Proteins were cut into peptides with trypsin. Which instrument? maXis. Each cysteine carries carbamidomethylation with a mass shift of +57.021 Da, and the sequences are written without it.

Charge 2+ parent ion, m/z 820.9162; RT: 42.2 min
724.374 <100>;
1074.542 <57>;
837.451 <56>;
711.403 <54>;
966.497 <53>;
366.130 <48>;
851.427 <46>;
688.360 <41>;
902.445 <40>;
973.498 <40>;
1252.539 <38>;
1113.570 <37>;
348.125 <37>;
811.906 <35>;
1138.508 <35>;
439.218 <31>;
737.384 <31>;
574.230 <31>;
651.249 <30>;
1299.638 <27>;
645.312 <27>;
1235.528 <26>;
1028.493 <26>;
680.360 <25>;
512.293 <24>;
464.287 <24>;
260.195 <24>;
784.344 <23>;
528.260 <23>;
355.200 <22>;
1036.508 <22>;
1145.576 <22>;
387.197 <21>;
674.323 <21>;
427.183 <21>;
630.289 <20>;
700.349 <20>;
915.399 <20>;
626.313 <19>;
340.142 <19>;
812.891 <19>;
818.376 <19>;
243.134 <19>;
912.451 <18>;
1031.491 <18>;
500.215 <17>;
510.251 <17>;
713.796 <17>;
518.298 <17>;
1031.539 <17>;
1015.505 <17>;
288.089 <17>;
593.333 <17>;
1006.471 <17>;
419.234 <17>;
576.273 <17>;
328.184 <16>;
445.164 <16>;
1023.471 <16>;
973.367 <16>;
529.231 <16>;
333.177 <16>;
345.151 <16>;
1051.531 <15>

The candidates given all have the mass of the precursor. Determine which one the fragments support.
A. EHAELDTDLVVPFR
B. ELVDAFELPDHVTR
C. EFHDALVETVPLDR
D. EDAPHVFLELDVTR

Candidate B. Matched b and y ions: 1 for A, 9 for B, 0 for C and 0 for D.

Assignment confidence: confident
Peak labels: y_4 512.293, y_6 724.374, y_7 837.451, y_7²⁺ 419.234, y_8 966.497, y_9 1113.570, y_11 1299.638, b_2 243.134, b_5 528.260, b_4-H2O 439.218, b_5-H2O 510.251, b_12-H2O²⁺ 674.323, precursor-H2O²⁺ 811.906, internal LVD 328.184